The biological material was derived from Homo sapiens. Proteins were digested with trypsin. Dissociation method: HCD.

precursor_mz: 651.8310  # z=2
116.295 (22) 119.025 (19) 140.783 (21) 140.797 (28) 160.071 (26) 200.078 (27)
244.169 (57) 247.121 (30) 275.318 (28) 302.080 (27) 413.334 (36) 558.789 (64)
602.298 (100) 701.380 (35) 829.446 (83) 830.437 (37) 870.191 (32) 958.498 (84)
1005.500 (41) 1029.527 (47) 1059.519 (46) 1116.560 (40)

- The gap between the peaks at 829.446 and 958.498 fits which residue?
  Observed 129.052, residue mass 129.043, matched to glutamate (E).

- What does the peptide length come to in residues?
  It has 13 residues.

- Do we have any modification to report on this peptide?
  No.

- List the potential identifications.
  VSSAEGAAKEEPK 99%

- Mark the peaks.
  244.169 y2, 701.380 y6, 829.446 y8, 958.498 y9, 1029.527 y10, 1116.560 y11, 558.789 y11^2, 602.298 y12^2, 1059.519 b11

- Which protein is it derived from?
  Non-histone chromosomal protein HMG-14 (HMGN1, P05114), residues 6 to 18.

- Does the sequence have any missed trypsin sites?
  1 altogether: after K9.

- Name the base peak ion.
  At m/z 602.298: y12^2, corresponding to the last 12 residues (SSAEGAAKEEPK), charge 2+.